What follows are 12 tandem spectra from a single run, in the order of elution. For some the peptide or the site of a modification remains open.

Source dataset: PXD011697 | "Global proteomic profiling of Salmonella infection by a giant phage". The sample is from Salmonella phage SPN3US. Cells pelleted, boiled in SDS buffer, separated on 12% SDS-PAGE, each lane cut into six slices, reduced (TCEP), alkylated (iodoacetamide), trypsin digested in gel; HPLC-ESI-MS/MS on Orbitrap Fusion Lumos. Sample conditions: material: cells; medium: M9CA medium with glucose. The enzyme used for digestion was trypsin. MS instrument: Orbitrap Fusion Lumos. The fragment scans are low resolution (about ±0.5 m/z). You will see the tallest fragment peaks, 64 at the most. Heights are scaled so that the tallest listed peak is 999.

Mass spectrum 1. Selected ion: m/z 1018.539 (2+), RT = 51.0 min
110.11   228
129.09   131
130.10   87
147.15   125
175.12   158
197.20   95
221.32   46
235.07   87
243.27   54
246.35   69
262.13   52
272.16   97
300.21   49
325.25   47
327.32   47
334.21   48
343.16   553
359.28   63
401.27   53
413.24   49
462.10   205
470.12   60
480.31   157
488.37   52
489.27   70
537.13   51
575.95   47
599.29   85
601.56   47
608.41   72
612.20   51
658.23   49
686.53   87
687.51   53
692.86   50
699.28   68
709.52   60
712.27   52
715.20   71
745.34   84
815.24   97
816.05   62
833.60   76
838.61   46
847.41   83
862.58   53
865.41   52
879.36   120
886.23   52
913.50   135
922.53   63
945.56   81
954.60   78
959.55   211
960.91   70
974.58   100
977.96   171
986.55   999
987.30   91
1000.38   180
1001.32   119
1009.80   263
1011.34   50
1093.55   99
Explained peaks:
m/z 147.15: y1 +K
m/z 343.16: y3 +PV
m/z 480.31: y4 +H
m/z 608.41: y5 +Q
m/z 272.16: b2 +RN[Deamidated]
m/z 745.34: b6
m/z 847.41: b15^2+
m/z 945.56: b17^2+ +PV
m/z 325.25: y3-H2O
m/z 862.58: y8-NH3
m/z 401.27: b3-H2O
m/z 129.09: a1 or y1-H2O
m/z 1009.80: precursor-H2O^2+
m/z 110.11: imm(H)
Candidate peptides:
* RN[Deamidated]M[Oxidation]INVALNNGTLQHPVK - 0.65
* RNM[Oxidation]INVALNN[Deamidated]GTLQHPVK - 0.15
* RNM[Oxidation]IN[Deamidated]VALNNGTLQHPVK - 0.05
These differ only in where the modification sits.

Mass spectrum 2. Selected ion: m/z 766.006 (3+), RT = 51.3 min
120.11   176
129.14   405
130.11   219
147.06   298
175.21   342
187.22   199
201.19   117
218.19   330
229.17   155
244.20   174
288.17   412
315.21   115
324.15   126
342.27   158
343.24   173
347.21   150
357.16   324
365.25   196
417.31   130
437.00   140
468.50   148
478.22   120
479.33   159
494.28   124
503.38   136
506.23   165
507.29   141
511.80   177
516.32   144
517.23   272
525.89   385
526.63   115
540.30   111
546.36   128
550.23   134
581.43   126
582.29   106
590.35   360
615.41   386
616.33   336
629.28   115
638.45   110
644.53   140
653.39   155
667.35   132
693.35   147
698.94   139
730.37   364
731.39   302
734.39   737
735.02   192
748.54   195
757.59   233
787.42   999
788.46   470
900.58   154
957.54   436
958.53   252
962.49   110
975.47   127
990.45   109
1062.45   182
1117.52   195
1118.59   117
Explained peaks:
m/z 175.21: y1 +R
m/z 288.17: y2 +I
m/z 417.31: y3 +E
m/z 516.32: y4 +V
m/z 615.41: y5 +V
m/z 730.37: y6 +D
m/z 787.42: y7 +G
m/z 900.58: y8 +I
m/z 957.54: y9 +G
m/z 479.33: y9^2+
m/z 1117.52: y10 +C[Carbamidomethyl]
m/z 693.35: b5
m/z 347.21: b5^2+
m/z 525.89: b8^2+ +ENN
m/z 590.35: b9^2+ +E
m/z 698.94: b11^2+ +C[Carbamidomethyl]G
m/z 324.15: b2-H2O
m/z 581.43: b9-H2O^2+
m/z 120.11: a1
m/z 550.23: a4 or y10-H2O^2+
m/z 788.46: y7 iso1
m/z 958.53: y9 iso1
m/z 1118.59: y10 iso1
Candidate peptides:
* M[Oxidation]H[Carbamidomethyl]VHDENNEC[Carbamidomethyl]GIGDVVEIR - 0.70

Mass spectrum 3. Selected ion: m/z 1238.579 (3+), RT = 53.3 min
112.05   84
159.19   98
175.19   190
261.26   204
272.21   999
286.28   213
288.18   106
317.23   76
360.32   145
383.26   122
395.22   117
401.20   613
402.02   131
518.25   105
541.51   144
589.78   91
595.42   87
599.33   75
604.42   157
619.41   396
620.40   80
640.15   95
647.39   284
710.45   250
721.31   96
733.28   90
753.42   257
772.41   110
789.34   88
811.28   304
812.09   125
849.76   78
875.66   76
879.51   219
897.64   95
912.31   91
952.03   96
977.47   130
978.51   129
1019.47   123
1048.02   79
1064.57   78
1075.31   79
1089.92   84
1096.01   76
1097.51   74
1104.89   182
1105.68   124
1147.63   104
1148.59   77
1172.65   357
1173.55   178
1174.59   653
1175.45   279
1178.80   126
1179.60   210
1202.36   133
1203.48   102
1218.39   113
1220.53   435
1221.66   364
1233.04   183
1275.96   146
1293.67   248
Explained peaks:
m/z 175.19: y1 +R
m/z 272.21: y2 +P
m/z 401.20: y3 +E
m/z 710.45: y13^2+
m/z 811.28: y15^2+ +SN
m/z 912.31: y17^2+ +SD
m/z 286.28: b2 +RE
m/z 541.51: b4 +VR
m/z 1178.80: b10
m/z 589.78: b10^2+
m/z 1293.67: b11 +D
m/z 647.39: b11^2+
m/z 753.42: b13^2+ +PN[Deamidated]
m/z 1275.96: b24^2+
m/z 383.26: y3-H2O
m/z 1147.63: y10-NH3
m/z 1096.01: y21-H2O^2+
m/z 159.19: imm(W)
m/z 402.02: y3 iso1
m/z 1148.59: y10-NH3 iso1
Candidate peptides:
* REVRPPAGWEDPN[Deamidated]GTNNSDSNGTPQAPRPVDEPR - 0.20
* REVRPPAGWEDPNGTNNSDSN[Deamidated]GTPQAPRPVDEPR - 0.15
These differ only in where the modification sits.

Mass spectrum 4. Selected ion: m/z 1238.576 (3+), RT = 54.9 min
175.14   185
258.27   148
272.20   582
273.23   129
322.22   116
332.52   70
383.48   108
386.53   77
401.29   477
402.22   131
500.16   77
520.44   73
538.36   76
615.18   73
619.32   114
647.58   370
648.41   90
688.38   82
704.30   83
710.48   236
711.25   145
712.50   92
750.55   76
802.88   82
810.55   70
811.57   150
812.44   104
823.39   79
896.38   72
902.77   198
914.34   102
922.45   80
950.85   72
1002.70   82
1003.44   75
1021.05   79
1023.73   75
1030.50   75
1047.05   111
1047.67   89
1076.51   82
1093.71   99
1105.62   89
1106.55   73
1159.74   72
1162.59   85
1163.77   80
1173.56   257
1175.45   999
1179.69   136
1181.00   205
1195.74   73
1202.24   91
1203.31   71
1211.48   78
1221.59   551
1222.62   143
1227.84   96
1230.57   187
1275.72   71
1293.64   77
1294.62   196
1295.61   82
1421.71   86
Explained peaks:
m/z 175.14: y1 +R
m/z 272.20: y2 +P
m/z 401.29: y3 +E
m/z 615.18: y5 +VD
m/z 712.50: y6 +P
m/z 710.48: y13^2+
m/z 811.57: y15^2+ +SN[Deamidated]
m/z 1105.62: y21^2+
m/z 1162.59: y22^2+ +N
m/z 1211.48: y23^2+ +P
m/z 1293.64: b11
m/z 647.58: b11^2+
m/z 1047.05: b19^2+
m/z 1202.24: y23-H2O^2+
m/z 258.27: a2
m/z 402.22: y3 iso1
Candidate peptides:
* REVRPPAGWEDPNGTNNSDSN[Deamidated]GTPQAPRPVDEPR - 0.75

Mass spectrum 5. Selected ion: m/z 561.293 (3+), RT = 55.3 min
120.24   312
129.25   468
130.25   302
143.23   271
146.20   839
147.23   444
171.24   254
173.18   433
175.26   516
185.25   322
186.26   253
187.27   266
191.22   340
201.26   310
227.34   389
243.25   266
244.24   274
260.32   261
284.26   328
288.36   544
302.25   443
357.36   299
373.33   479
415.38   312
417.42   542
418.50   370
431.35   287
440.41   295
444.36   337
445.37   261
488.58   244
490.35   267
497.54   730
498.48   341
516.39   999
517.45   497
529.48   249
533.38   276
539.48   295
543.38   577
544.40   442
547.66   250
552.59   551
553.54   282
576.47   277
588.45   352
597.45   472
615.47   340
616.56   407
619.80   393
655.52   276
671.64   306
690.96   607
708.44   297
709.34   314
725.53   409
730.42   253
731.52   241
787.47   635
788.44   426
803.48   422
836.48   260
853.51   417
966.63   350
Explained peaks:
m/z 147.23: y1 +K
m/z 260.32: y2 +L
m/z 373.33: y3 +L
m/z 597.45: y5 +SH
m/z 725.53: y6 +Q
m/z 853.51: y7 +Q
m/z 966.63: y8 +L
m/z 576.47: y10^2+ +GQ
m/z 619.80: y11^2+ +S
m/z 690.96: y13^2+ +AA
m/z 302.25: b2 +[Acetyl]-MQ
m/z 444.36: b4 +AA
m/z 415.38: b8^2+
m/z 543.38: b10^2+ +QQ
m/z 243.25: y2-NH3
m/z 708.44: y6-NH3
m/z 146.20: a1
m/z 187.27: y3^2+ or b3^2+
m/z 655.52: b12^2+ or y12^2+
Candidate peptides:
* [Acetyl]-MQAASGQLQQSHLLK - 0.80

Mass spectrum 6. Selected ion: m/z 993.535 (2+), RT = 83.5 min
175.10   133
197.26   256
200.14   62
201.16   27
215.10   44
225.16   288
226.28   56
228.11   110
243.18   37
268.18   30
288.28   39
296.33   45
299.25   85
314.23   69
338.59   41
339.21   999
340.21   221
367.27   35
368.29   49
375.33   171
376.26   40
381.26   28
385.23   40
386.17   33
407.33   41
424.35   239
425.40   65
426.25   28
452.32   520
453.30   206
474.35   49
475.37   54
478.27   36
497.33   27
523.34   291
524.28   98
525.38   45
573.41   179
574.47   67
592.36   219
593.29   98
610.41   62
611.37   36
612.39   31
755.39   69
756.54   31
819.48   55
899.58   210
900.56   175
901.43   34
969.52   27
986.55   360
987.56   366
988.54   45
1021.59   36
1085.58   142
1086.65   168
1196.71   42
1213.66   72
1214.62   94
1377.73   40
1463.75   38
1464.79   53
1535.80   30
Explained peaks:
m/z 175.10: y1 +R
m/z 288.28: y2 +I
m/z 375.33: y3 +S
m/z 474.35: y4 +V
m/z 573.41: y5 +V
m/z 899.58: y8 +PND
m/z 986.55: y9 +S
m/z 1085.58: y10 +V
m/z 1213.66: y11 +Q
m/z 1463.75: y13 +SY
m/z 225.16: b2 +[Delta:H(2)C(2)]-VV
m/z 339.21: b3 +N
m/z 452.32: b4 +I
m/z 523.34: b5 +A
m/z 610.41: b6 +S
m/z 969.52: y9-NH3
m/z 1196.71: y11-NH3
m/z 592.36: b6-H2O
m/z 755.39: b7-H2O
m/z 197.26: a2
m/z 424.35: a4
m/z 376.26: y3 iso1
m/z 453.30: b4 iso1
m/z 524.28: b5 iso1
m/z 574.47: y5 iso1
Candidate peptides:
* [Delta:H(2)C(2)]-VVNIASYQVSPNDVVSIR - 0.90
Modified residues: an acetaldehyde adduct on the N-terminus | Calculated mass: 1985.0582 Da | Explained intensity: 65% | Bonds covered: 14 of 17

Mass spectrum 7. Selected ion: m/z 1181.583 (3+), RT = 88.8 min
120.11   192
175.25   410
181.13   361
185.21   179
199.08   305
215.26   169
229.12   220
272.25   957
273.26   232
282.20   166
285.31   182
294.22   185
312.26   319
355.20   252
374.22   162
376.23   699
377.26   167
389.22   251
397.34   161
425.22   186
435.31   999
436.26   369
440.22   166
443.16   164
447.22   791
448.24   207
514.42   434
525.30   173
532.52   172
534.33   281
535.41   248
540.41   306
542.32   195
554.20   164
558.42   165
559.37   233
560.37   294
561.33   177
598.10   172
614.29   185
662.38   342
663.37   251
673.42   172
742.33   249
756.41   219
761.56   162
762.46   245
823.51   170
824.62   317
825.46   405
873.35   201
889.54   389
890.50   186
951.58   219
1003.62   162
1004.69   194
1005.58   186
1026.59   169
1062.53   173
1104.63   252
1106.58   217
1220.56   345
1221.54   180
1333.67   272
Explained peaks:
m/z 175.25: y1 +R
m/z 272.25: y2 +P
m/z 435.31: y3 +Y
m/z 534.33: y4 +V
m/z 761.56: y6 +VQ
m/z 889.54: y7 +Q
m/z 1003.62: y8 +N
m/z 1104.63: y9 +T
m/z 514.42: b9^2+
m/z 756.41: b14^2+
m/z 1220.56: b23^2+
m/z 662.38: y5 or b6
m/z 120.11: imm(F)
m/z 436.26: y3 iso1
Candidate peptides:
* [Carbamyl]-ADFAITVEHSPSNVTDATPTLLDTNQVQVYPR - 0.85
Modified residues: carbamylation on the N-terminus | Calculated mass: 3541.7325 Da | Explained intensity: 32% | Bonds covered: 10 of 31 | Protein match: Uncharacterized protein (SPN3US_0022, G5DEB5)

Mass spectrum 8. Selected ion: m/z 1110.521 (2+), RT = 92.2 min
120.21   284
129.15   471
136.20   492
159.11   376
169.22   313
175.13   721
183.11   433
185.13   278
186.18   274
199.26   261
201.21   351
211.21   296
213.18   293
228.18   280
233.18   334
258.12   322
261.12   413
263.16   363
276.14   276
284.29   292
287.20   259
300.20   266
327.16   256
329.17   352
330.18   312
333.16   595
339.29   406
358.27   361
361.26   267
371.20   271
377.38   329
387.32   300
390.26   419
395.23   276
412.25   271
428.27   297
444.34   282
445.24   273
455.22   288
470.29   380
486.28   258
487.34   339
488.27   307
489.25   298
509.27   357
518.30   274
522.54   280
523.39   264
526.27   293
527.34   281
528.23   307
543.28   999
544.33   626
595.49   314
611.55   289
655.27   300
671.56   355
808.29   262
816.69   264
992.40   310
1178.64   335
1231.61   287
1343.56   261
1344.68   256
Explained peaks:
m/z 175.13: y1 +R
m/z 276.14: y2 +T
m/z 333.16: y3 +G
m/z 543.28: y5 +PI
m/z 1343.56: y12
m/z 263.16: b2 +FD
m/z 428.27: y4-H2O
m/z 526.27: y5-NH3
m/z 1344.68: y12 iso1
Candidate peptides:
* FDGNAC[Carbamidomethyl]VILN[Deamidated]NNSEQPIGTR - 0.30
* FDGNAC[Carbamidomethyl]VILNN[Deamidated]NSEQPIGTR - 0.25
* FDGNAC[Carbamidomethyl]VILNNN[Deamidated]SEQPIGTR - 0.20
* FDGN[Deamidated]AC[Carbamidomethyl]VILNNNSEQPIGTR - 0.05
These differ only in where the modification sits.

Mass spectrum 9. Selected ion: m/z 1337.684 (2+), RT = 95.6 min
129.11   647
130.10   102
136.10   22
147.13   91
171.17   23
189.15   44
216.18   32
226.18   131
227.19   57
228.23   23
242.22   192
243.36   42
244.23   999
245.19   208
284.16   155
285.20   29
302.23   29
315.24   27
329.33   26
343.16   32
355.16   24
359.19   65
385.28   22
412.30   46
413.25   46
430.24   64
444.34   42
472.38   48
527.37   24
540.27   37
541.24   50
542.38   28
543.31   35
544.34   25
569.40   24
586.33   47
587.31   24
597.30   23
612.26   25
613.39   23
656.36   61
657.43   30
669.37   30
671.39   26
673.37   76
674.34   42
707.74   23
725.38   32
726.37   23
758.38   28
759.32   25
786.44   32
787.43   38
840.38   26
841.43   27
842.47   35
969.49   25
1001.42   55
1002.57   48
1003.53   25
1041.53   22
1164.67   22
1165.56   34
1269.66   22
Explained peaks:
m/z 147.13: y1 +K
m/z 244.23: y2 +P
m/z 359.19: y3 +D
m/z 472.38: y4 +L
m/z 586.33: y5 +N
m/z 673.37: y6 +S
m/z 786.44: y7 +L
m/z 1164.67: y10 +YSQ
m/z 189.15: b2 +ST
m/z 302.23: b3 +L
m/z 430.24: b4 +K
m/z 527.37: b5 +P
m/z 841.43: b8 +EGQ
m/z 1041.53: b10 +Q[Deamidated]A
m/z 1269.66: b12 +LD
m/z 129.11: y1-H2O
m/z 226.18: y2-H2O
m/z 569.40: y5-NH3
m/z 171.17: b2-H2O
m/z 284.16: b3-H2O
m/z 412.30: b4-H2O
m/z 136.10: imm(Y)
m/z 587.31: y5 iso1
m/z 674.34: y6 iso1
Candidate peptides:
* STLKPEGQQ[Deamidated]ALDQLYSQLSNLDPK - 0.25
* STLKPEGQ[Deamidated]QALDQLYSQLSNLDPK - 0.25
* STLKPEGQQALDQLYSQLSN[Deamidated]LDPK - 0.20
* STLKPEGQQALDQLYSQ[Deamidated]LSNLDPK - 0.10
These differ only in where the modification sits.

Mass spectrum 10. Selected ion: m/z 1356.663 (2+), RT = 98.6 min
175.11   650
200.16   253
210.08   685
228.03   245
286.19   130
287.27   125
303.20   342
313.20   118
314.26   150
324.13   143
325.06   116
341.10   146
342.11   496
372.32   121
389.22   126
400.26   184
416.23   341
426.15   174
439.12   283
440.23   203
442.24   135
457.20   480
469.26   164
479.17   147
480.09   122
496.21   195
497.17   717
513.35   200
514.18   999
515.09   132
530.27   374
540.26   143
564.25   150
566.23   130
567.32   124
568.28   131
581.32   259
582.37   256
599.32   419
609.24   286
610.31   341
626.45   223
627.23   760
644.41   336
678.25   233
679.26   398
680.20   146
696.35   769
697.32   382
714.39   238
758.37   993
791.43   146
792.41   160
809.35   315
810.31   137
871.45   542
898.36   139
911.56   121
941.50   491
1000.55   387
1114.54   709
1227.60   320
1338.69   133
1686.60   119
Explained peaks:
m/z 175.11: y1 +R
m/z 303.20: y2 +Q
m/z 416.23: y3 +L
m/z 530.27: y4 +N
m/z 644.41: y5 +N
m/z 758.37: y6 +N
m/z 871.45: y7 +I
m/z 1000.55: y8 +E
m/z 1114.54: y9 +N
m/z 1227.60: y10 +L
m/z 678.25: y12^2+ +GA
m/z 228.03: b2 +[Acetyl]-NA
m/z 342.11: b3 +N
m/z 457.20: b4 +D
m/z 514.18: b5 +G
m/z 627.23: b6 +I
m/z 714.39: b7 +S
m/z 898.36: b9 +IA
m/z 286.19: y2-NH3
m/z 513.35: y4-NH3
m/z 1338.69: y12-NH3
m/z 210.08: b2-H2O
m/z 324.13: b3-H2O
m/z 439.12: b4-H2O
m/z 496.21: b5-H2O
m/z 497.17: b5-NH3
m/z 609.24: b6-H2O
m/z 610.31: b6-NH3
m/z 696.35: b7-H2O
m/z 809.35: b8-H2O
m/z 200.16: a2
m/z 515.09: b5 iso1
m/z 697.32: b7-H2O iso1
Candidate peptides:
* [Acetyl]-NANDGISIAQTTEGALNEINNNLQR - 0.80

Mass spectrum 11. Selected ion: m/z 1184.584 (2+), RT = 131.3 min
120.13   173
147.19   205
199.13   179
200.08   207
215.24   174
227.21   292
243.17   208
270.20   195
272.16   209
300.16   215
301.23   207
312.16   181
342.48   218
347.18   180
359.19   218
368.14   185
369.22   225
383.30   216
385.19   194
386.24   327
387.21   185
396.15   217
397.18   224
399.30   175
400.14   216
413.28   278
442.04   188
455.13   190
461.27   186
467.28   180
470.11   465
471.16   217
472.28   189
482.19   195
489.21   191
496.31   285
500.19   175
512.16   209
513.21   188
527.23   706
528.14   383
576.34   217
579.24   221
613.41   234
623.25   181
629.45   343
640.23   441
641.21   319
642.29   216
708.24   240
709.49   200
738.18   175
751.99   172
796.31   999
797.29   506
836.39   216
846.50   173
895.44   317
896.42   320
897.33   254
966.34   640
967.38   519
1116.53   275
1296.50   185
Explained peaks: no ion series assigned
Candidate peptides: unassigned

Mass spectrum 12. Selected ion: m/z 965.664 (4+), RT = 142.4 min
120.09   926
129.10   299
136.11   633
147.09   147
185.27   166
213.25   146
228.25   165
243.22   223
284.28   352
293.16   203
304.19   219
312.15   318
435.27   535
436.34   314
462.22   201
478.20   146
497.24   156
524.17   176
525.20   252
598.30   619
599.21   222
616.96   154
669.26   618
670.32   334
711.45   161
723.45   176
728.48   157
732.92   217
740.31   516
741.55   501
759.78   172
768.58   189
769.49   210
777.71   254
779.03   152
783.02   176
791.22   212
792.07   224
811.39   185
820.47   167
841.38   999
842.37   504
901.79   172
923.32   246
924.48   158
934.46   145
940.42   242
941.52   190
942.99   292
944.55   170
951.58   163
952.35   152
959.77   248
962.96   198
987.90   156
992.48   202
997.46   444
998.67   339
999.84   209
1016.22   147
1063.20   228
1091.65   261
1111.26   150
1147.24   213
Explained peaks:
m/z 147.09: y1 +K
m/z 435.27: y4 +SNS
m/z 598.30: y5 +Y
m/z 669.26: y6 +A
m/z 740.31: y7 +A
m/z 841.38: y8 +T
m/z 940.42: y9 +V
m/z 997.46: y10 +G
m/z 243.22: b2 +NQ
m/z 923.32: b8
m/z 462.22: b8^2+
m/z 129.10: y1-H2O
m/z 992.48: b9-H2O
m/z 942.99: b18-H2O^2+
m/z 791.22: b15^2+ or b7-H2O
m/z 120.09: imm(F)
m/z 136.11: imm(Y)
m/z 599.21: y5 iso1
m/z 670.32: y6 iso1
m/z 842.37: y8 iso1
m/z 924.48: b8 iso1
Candidate peptides:
* NQDNHSINSQN[Deamidated]GDGVGYTMAYEFDGFGVTAAYSNSK - 0.70
* NQDNHSINSQ[Deamidated]NGDGVGYTMAYEFDGFGVTAAYSNSK - 0.05
These differ only in where the modification sits.